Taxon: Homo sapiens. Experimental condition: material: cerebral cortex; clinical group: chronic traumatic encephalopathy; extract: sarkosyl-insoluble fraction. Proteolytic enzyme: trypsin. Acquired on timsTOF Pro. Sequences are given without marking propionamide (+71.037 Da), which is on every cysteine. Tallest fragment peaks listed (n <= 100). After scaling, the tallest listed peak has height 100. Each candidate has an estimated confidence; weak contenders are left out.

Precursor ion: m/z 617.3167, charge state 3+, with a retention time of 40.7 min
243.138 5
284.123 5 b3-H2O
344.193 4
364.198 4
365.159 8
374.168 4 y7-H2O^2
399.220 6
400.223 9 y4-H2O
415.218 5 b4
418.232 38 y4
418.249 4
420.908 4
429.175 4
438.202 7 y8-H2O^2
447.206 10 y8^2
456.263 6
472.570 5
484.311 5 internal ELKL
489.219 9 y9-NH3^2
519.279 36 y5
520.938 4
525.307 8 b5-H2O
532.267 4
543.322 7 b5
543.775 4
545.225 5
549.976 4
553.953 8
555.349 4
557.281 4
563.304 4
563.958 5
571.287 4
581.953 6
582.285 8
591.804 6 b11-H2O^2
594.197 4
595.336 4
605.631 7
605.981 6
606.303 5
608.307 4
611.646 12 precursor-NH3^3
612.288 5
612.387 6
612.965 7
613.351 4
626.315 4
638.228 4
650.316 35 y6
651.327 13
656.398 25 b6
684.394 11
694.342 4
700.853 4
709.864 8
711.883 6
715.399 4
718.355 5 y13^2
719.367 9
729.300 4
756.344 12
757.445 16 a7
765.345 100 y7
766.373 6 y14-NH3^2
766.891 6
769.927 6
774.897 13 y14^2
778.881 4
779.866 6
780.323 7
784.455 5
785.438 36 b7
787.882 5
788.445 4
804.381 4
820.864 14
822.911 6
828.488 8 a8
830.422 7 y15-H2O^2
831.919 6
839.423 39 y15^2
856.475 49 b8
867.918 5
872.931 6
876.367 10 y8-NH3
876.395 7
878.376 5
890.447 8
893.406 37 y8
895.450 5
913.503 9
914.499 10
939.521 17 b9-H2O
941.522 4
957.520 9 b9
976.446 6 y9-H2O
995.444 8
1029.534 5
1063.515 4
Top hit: ATELKLEATQDMTPSSK (prob. 0.99)
Modifications: none | Molecular formula: C77H132N20O30S | Explained intensity: 59% | Backbone bonds with an ion: 12 of 16 | Protein match: Microtubule-associated protein 2 (MAP2, P11137) | Taxon: Homo sapiens